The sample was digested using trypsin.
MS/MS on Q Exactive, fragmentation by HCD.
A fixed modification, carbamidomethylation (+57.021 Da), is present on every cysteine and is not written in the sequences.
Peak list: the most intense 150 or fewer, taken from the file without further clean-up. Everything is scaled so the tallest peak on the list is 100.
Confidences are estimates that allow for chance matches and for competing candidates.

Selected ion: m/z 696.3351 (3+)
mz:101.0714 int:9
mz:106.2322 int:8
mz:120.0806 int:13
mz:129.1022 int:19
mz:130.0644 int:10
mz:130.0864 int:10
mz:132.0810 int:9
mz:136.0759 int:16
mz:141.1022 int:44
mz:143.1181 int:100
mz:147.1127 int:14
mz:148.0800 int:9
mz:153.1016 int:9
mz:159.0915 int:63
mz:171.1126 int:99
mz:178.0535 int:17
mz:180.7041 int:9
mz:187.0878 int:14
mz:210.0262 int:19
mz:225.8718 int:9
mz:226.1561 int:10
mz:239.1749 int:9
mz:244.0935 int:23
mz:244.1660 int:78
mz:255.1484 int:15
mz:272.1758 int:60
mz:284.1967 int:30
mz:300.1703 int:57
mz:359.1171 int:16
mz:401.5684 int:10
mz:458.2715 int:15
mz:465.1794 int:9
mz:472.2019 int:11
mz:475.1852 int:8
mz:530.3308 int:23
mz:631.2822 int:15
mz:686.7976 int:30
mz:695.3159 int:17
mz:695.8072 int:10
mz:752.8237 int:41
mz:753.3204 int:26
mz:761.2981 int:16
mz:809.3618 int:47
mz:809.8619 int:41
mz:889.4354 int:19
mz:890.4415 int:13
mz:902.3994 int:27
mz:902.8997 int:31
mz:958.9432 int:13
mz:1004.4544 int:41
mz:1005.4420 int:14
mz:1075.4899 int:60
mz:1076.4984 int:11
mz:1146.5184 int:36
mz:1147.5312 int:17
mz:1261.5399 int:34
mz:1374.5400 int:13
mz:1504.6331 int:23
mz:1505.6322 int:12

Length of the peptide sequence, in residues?
It contains 19 residues.

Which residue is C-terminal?
Lysine (K).

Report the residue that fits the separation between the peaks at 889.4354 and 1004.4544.
They sit 115.0190 apart, and that matches aspartate (D) (residue mass 115.0269).

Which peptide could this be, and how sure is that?
AVLWLDQDAADDEDKSAPK (prob. 0.99)

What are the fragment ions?
147.1127 -> y1 | 244.1660 -> y2 | 530.3308 -> y5 | 889.4354 -> y8 | 1004.4544 -> y9 | 1075.4899 -> y10 | 1146.5184 -> y11 | 1261.5399 -> y12 | 631.2822 -> y12²⁺ | 1504.6331 -> y14 | 752.8237 -> y14²⁺ | 809.3618 -> y15²⁺ | 902.3994 -> y16²⁺ | 958.9432 -> y17²⁺ | 171.1126 -> b2 | 284.1967 -> b3 | 129.1022 -> y1-H2O | 130.0864 -> y1-NH3 | 226.1561 -> y2-H2O | 686.7976 -> y13-NH3²⁺ | 153.1016 -> b2-H2O | 143.1181 -> a2 | 244.0935 -> internal DQ | 272.1758 -> internal LW-CO | 300.1703 -> internal LW | 359.1171 -> internal DQD | 472.2019 -> internal LDQD | 101.0714 -> immonium Q | 159.0915 -> immonium W | 753.3204 -> y14²⁺ 13C | 809.8619 -> y15²⁺ 13C | 890.4415 -> y8 13C | 902.8997 -> y16²⁺ 13C | 1076.4984 -> y10 13C | 1147.5312 -> y11 13C | 1505.6322 -> y14 13C

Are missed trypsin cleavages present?
1 in total, after K15.